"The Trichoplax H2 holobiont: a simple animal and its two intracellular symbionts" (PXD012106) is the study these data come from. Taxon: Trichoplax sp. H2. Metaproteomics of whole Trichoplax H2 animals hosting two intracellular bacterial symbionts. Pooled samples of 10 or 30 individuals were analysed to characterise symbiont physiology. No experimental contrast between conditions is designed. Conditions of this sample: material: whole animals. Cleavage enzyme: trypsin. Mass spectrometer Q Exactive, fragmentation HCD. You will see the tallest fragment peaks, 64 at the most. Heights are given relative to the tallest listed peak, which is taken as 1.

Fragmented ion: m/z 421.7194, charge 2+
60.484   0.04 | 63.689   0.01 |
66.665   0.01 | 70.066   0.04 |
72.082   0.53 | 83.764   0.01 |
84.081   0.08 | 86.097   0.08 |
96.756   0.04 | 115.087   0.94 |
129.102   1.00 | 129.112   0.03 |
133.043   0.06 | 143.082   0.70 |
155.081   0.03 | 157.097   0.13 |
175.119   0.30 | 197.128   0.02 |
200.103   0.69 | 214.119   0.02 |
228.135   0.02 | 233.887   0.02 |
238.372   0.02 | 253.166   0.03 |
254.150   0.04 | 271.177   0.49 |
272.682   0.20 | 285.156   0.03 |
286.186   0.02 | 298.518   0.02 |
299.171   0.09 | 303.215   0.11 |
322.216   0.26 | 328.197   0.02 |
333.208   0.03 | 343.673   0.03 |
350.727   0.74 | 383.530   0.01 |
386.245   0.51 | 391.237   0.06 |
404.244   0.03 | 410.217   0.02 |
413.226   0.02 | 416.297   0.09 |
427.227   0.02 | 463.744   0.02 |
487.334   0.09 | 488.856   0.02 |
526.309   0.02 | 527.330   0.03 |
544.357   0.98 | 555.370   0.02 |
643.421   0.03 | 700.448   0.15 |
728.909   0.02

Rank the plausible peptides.
GVC[+57.0215]LTHR (prob. 95%)

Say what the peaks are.
72.08 = V immonium, 86.10 = L/I immonium, 129.10 = a(2)+, 129.11 = R immonium, 133.04 = C(cam) immonium, 157.10 = b(2)+, 175.12 = y(1)+, 343.67 = y(5)++, 413.23 = y(3)+, 526.31 = y(4)+
Probable co-eluting peptide: AAGVGAIKR (2+, m/z 421.76): 143.08 = b(2)+, 200.10 = b(3)+, 299.17 = b(4)+, 303.22 = y(2)+, 416.30 = y(3)+, 427.23 = b(6)+, 487.33 = y(4)+, 544.36 = y(5)+, 643.42 = y(6)+, 700.45 = y(7)+